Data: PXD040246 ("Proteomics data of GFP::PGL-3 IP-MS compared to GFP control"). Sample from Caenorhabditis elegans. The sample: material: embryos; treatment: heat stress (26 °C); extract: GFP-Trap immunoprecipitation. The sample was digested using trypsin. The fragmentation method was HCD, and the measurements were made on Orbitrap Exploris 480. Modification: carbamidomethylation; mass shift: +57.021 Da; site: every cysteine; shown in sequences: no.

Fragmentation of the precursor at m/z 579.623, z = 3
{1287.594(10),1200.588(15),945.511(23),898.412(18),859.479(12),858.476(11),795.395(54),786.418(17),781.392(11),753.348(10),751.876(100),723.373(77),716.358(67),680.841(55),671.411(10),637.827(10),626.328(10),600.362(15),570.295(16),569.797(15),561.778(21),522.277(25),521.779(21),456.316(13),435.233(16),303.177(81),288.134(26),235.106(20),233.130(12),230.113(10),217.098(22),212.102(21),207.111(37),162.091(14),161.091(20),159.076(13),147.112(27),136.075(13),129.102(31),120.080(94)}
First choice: FSAASSTRPITEADQR
Confidence in the match: fairly high, 90%
Elemental formula: C72H117N23O27 | Theoretical neutral mass: 1735.8489 Da | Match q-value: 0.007 | Source protein: protein kinase C (pkn-1, A0A4V0ILM7) | Position in protein: 1111-1126 | Taxon: Caenorhabditis elegans | Observed mass: 1735.847 Da | Order not fixed by the main ion series: S5-D14, Q15-R16
Fragment ions:
303.177	y2
680.841	y12^2+
716.358	y13^2+
751.876	y14^2+
795.395	y15^2+
235.106	b2
217.098	b2-H2O
288.134	b3-H2O
207.111	a2
159.076	internal-SA
212.102	internal-SAA-H2O
230.113	internal-SAA
120.080	imm. F